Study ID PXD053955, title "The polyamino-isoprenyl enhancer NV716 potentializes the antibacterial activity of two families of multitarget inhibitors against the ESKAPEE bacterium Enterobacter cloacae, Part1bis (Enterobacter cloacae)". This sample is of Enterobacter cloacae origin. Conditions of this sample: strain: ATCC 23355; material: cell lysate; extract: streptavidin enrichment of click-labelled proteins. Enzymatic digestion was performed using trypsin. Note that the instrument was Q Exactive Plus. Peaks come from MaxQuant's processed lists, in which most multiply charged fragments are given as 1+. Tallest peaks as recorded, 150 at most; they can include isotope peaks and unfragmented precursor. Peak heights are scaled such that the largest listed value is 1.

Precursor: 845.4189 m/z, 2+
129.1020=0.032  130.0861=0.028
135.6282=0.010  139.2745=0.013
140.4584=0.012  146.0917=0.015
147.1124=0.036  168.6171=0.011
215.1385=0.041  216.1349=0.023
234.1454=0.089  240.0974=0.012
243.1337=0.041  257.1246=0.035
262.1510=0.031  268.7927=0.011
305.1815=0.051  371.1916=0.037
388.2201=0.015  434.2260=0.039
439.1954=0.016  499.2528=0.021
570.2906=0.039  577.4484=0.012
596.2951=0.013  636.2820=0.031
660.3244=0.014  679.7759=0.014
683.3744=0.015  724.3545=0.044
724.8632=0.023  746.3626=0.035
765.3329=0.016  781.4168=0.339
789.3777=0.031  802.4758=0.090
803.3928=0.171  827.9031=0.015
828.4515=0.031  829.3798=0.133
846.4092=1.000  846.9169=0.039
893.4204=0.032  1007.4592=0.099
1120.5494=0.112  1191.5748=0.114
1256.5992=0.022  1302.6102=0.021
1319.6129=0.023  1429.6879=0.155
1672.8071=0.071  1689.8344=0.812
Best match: LEQQALNKESDEASK
Confidence: 99%
PTMs: none | Explained intensity: 47% | Cleavages seen: 12 of 14 | Organism: Enterobacter cloacae | Observed mass: 1688.823 Da
Peaks accounted for:
129.1020  y_1-H2O
130.0861  y_1-NH3
147.1124  y_1
215.1385  a_2
216.1349  y_2-H2O
234.1454  y_2
243.1337  b_2
305.1815  y_3
371.1916  b_3
434.2260  y_4
499.2528  b_4
570.2906  b_5
596.2951  y_11++
636.2820  y_6
660.3244  y_12++
683.3744  b_6
724.3545  y_13++
765.3329  y_7
893.4204  y_8
1007.4592  y_9
1120.5494  y_10
1191.5748  y_11
1256.5992  b_11
1302.6102  y_12-NH3
1429.6879  y_13-H2O
1689.8344  prec